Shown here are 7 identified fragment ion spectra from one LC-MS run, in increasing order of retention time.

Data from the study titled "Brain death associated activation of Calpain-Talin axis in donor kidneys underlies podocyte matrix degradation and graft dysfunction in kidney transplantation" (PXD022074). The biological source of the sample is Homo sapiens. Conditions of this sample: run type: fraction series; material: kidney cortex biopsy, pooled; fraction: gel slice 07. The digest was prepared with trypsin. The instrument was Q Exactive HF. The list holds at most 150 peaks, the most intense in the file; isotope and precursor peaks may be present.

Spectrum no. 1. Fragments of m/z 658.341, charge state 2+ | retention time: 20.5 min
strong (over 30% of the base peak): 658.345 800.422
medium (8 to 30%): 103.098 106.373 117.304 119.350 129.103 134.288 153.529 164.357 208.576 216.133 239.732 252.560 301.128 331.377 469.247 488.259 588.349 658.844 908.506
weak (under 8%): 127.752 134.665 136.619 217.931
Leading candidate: SKYHPDEVGKR
Confidence in the match: strong, 90%
Modifications: none
Species: Homo sapiens
Order not fixed by the main ion series: S1-K2, P5-D6, E7-R11
Peak assignments: 216.133: b2, 301.128: internal-YH, 469.247: y8^2, 588.349: y5, 658.345: p^2, 658.844: p^2+i, 800.422: y7

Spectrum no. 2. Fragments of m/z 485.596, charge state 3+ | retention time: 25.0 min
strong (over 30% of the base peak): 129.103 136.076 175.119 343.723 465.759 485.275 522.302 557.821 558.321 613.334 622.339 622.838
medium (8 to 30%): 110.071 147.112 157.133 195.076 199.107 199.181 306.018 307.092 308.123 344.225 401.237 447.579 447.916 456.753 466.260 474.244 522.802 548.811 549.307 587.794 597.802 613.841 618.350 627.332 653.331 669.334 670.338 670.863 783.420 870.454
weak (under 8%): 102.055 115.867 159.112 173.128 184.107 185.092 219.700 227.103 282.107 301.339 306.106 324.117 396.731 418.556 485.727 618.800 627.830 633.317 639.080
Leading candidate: NPEAIEDNKLRR
Confidence in the match: very strong, 99%
Modifications: none
Species: Homo sapiens
Order not fixed by the main ion series: N8-R11
Peak assignments: 102.055: imm(E), 175.119: y1, 184.107: a2, 195.076: b2-17, 199.107: internal-PE-28, 227.103: internal-PE, 324.117: b3-17, 343.723: y5^2, 344.225: y5^2+i, 401.237: y6^2, 447.579: y11^3, 447.916: y11^3+i, 456.753: y7-18^2, 465.759: y7^2, 466.260: y7^2+i, 522.302: y8^2, 522.802: y8^2+i, 548.811: y9-18^2, 549.307: y9-17^2, 557.821: y9^2, 558.321: y9^2+i, 613.334: y10-18^2, 613.841: y10-18^2+i, 622.339: y10^2, 622.838: y10^2+i, 670.863: y11^2

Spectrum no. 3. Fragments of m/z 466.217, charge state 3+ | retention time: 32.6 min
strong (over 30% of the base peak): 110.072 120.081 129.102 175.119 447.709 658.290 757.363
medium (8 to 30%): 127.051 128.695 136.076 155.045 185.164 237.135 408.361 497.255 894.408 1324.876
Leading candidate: GNTMVHVC[Carbamidomethyl]WHR
Confidence in the match: very strong, 99%
Modifications: carbamidomethylation on C8
Species: Homo sapiens
Order not fixed by the main ion series: G1-M4, C8-H10
Peak assignments: 110.072: imm(H), 155.045: b2-17, 175.119: y1, 237.135: internal-VH, 447.709: y6^2, 497.255: y7^2, 658.290: y4, 757.363: y5, 894.408: y6

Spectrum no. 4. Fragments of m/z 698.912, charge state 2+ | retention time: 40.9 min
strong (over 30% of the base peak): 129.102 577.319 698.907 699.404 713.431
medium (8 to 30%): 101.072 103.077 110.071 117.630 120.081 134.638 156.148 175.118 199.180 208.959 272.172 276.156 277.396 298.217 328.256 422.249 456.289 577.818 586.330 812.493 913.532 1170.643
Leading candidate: ILQETVKELAPR
Confidence in the match: very strong, 99%
Modifications: none
Species: Homo sapiens
Order not fixed by the main ion series: Q3-E4, T5-V6, L9-A10
Peak assignments: 101.072: imm(Q), 175.118: y1, 199.180: a2, 272.172: y2, 456.289: y4, 577.319: y10-17^2, 577.818: y10-17^2+i, 698.907: p^2, 713.431: y6, 812.493: b7, 913.532: y8, 1170.643: y10

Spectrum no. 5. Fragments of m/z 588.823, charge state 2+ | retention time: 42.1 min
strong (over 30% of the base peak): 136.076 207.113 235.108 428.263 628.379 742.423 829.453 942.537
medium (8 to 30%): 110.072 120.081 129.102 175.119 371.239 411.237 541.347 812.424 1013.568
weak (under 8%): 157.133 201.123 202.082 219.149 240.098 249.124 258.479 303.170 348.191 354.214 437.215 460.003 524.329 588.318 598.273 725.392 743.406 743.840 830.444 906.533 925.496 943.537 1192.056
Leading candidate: YALSNSIGPVR
Confidence in the match: very strong, 99%
Modifications: none
Species: Homo sapiens
Order not fixed by the main ion series: P9-V10
Peak assignments: 136.076: imm(Y), 175.119: y1, 201.123: internal-LS, 202.082: internal-SN, 207.113: a2, 235.108: b2, 348.191: b3, 354.214: y3-17, 371.239: y3, 411.237: y4-17, 428.263: y4, 541.347: y5, 628.379: y6, 725.392: y7-17, 742.423: y7, 812.424: y8-17, 829.453: y8, 942.537: y9, 943.537: y9+i, 1013.568: y10

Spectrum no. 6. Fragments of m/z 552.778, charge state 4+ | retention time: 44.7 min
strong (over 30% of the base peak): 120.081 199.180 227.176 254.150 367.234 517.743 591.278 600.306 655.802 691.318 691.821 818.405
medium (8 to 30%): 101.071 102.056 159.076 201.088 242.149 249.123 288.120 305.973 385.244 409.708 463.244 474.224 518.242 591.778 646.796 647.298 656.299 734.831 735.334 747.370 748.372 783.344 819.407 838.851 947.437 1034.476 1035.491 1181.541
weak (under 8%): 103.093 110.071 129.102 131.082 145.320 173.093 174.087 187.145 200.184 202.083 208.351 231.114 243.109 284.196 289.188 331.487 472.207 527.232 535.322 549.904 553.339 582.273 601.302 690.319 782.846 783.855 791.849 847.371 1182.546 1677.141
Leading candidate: IIGTLQNSAEFSEAFHC[Carbamidomethyl]RK
Confidence in the match: very strong, 99%
Modifications: carbamidomethylation on C17
Species: Homo sapiens
Order not fixed by the main ion series: L5-Q6, C17-K19
Peak assignments: 101.071: imm(Q), 102.056: imm(E), 110.071: imm(H), 120.081: imm(F), 129.102: y1-18, 131.082: internal-GT-28, 159.076: internal-GT, 173.093: internal-AE-28, 174.087: internal-NS-28, 199.180: a2, 200.184: a2+i, 201.088: internal-AE, 202.083: internal-NS, 227.176: b2, 242.149: internal-LQ, 243.109: internal-QN, 284.196: b3, 288.120: internal-SAE, 367.234: b4-18, 385.244: b4, 409.708: y6^2, 463.244: y3, 474.224: y7^2, 517.743: y8^2, 518.242: y8^2+i, 582.273: y9-18^2, 591.278: y9^2, 591.778: y9^2+i, 600.306: y4, 646.796: y10-18^2, 647.298: y10-18^2+i, 655.802: y10^2, 656.299: y10^2+i, 691.318: y11^2, 691.821: y11^2+i, 734.831: y12^2, 735.334: y12^2+i, 747.370: y5, 748.372: y5+i, 782.846: y13-18^2, 783.344: y13-17^2, 791.849: y13^2, 818.405: y6, 819.407: y6+i, 847.371: y14-17^2, 947.437: y7, 1034.476: y8, 1181.541: y9, 1182.546: y9+i

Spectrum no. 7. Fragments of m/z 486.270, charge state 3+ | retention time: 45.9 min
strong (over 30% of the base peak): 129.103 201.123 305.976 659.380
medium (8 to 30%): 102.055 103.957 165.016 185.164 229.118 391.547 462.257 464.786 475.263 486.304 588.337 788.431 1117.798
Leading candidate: VEEVVLEAIGDRK
Confidence in the match: strong, 90%
Modifications: none
Species: Homo sapiens
Order not fixed by the main ion series: V1-E2, E3-L6, G10-K13
Peak assignments: 102.055: imm(E), 129.103: y1-18, 201.123: a2, 229.118: b2, 475.263: y4, 588.337: y5, 659.380: y6, 788.431: y7